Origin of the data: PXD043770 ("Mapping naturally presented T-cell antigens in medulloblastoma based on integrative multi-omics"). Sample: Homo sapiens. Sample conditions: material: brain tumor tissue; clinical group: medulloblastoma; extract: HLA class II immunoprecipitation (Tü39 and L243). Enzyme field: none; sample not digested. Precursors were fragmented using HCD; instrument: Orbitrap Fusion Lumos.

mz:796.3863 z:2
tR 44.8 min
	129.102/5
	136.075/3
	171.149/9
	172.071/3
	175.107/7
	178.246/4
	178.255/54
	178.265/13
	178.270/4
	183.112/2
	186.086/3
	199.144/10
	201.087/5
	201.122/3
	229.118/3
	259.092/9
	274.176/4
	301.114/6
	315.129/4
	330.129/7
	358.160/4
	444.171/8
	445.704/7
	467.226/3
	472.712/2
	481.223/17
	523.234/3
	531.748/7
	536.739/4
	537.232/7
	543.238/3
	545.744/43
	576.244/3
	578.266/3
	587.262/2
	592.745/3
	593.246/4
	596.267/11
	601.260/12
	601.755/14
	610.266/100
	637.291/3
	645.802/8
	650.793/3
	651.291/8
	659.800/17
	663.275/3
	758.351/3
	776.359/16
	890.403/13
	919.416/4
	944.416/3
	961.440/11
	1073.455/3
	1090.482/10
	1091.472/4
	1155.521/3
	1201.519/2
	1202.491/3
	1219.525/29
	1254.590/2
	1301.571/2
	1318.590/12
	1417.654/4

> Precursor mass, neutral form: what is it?
Mass (neutral) 1590.758 Da, computed as (m/z − 1.00728) × 2.

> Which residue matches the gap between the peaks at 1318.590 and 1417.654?
The interval measures 99.064 and matches valine (V), residue mass 99.068.

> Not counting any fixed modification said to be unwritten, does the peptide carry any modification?
Yes, modified as follows: oxidation on M5.

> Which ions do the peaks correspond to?
y2 +VG 175.107, y3 +V 274.176, b2 +NG 172.071, b3 +E 301.114, b5 +KM[Oxidation] 576.244, b6 +S 663.275, b7 +I 776.359, b8 +N 890.403, b8++ 445.704, b9 +A 961.440, b9++ 481.223, b10 +E 1090.482, b10++ 545.744, b11 +E 1219.525, b11++ 610.266, b12 +V 1318.590, b12++ 659.800, b13 +V 1417.654, b7-H2O 758.351, b9-NH3 944.416, b9-NH3++ 472.712, b10-NH3 1073.455, b10-H2O++ 536.739, b10-NH3++ 537.232, b11-CH4SO 1155.521, b11-H2O 1201.519, b11-NH3 1202.491, b11-H2O++ 601.260, b11-NH3++ 601.755, b12-CH4SO 1254.590, b12-NH3 1301.571, b12-H2O++ 650.793, b12-NH3++ 651.291, int. VV-CO 171.149, int. SI-H2O 183.112, int. NA 186.086, int. VV 199.144, int. AE 201.087, int. SI 201.122, int. EV 229.118, int. EE 259.092, int. NAE 315.129, int. AEE 330.129, int. EEV 358.160, int. NAEE 444.171

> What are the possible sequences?
NGEKM[Oxidation]SINAEEVVVG, 0.99